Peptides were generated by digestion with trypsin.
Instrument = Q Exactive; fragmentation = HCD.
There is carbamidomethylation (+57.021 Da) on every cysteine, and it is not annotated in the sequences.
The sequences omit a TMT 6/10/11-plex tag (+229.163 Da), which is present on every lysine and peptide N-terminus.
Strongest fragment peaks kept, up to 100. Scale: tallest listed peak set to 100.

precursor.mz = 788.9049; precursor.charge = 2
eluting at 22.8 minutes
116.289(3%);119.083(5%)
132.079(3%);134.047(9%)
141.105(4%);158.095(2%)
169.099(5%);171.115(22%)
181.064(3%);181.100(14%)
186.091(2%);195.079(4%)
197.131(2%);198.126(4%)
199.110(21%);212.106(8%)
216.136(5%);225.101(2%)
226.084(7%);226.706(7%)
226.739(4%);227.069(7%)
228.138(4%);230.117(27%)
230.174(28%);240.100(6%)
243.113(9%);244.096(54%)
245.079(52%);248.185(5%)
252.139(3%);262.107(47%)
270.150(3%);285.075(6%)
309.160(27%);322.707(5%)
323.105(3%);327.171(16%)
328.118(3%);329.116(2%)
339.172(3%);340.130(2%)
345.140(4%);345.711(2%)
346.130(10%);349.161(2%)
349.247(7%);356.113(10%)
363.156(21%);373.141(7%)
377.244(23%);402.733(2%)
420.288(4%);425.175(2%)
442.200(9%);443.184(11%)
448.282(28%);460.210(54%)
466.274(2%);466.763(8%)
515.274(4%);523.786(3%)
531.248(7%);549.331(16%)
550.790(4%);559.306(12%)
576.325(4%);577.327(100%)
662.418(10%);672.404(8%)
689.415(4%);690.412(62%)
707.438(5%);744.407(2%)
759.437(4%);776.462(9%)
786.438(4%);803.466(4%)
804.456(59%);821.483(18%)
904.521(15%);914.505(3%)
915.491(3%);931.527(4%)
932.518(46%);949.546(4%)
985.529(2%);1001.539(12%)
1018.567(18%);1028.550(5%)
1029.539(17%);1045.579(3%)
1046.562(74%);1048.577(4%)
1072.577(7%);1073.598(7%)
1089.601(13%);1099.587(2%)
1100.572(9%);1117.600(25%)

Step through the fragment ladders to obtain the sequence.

Precursor (2+) at m/z 788.9049: neutral mass 1575.795 Da.

y series, C-terminal end first, starting from the mass of water plus a proton (19.018):
y1 134.047: +115.029 = D
y2 262.107: +128.060 = Q
y3 363.156: +101.049 = T
y4 460.210: +97.054 = P
y5 531.248: +71.038 = A
Intact peptide (MH+) less the final y ion: 1045.55 = a stretch of undetermined residues

b ions, from the N-terminus, starting at a proton (1.007):
b1 377.244: +376.237 = F with the terminal +229.16
b2 448.282: +71.038 = A
b3 577.327: +129.045 = E
b4 690.412: +113.085 = L/I
b5 804.456: +114.044 = N
b6 932.518: +128.062 = Q
b7 1046.562: +114.044 = N
b8 1117.600: +71.038 = A

The assignment is FAELNQNAPTQD, and calculation gives its mass as 1575.773 Da. These steps cannot tell L from I.

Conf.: 99%
Marked peaks: y1 134.05, y2 262.11, y3 363.16, y4 460.21, y5 531.25, b1 377.24, b2 448.28, b3 577.33, b4 690.41, b5 804.46, b6 932.52, b7 1046.56, b8 1117.60, y2-18 244.10, y2-17 245.08, y3-18 345.14, y3-17 346.13, y4-18 442.20, y4-17 443.18, b4-18 672.40, b6-18 914.51, b6-17 915.49, b7-18 1028.55, b7-17 1029.54, b8-18 1099.59, b8-17 1100.57, a1 349.25, a2 420.29, a3 549.33, a4 662.42, a5 776.46, a6 904.52, a7 1018.57, a8 1089.60, int AP-28 141.11, int NA-28 158.10, int AP 169.10, int PT-28 171.12, int PT-18 181.10, int NA 186.09, int PT 199.11, int TQ-18 212.11, int LN 228.14, int TQ 230.12, int NQ 243.11, int APT-18 252.14, int APT 270.15, int PTQ-18 309.16, int PTQ 327.17, tag ion 230.17